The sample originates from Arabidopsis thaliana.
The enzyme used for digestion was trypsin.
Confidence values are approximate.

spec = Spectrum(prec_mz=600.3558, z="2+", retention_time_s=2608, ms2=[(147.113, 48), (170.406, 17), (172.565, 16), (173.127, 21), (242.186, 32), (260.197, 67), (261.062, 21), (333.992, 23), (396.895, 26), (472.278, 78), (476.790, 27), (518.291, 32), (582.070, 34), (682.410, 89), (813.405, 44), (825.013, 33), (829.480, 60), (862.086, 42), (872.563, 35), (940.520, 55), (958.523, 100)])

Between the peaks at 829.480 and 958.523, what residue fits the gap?
Spacing 129.043 -> glutamate (E), residue mass 129.043.

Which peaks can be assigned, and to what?
y1 = 147.113, b2 = 242.186, y2 = 260.197, y4 = 472.278, b4 = 518.291, y6 = 682.410, y7 = 829.480, b8 = 940.520, y8 = 958.523

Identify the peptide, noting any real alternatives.
* KIEFPLPDIK (0.99)

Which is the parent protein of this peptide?
26S proteasome regulatory subunit 4 homolog A (RPT2A, Q9SZD4), residues 353 to 362 (shared; other genes: 3).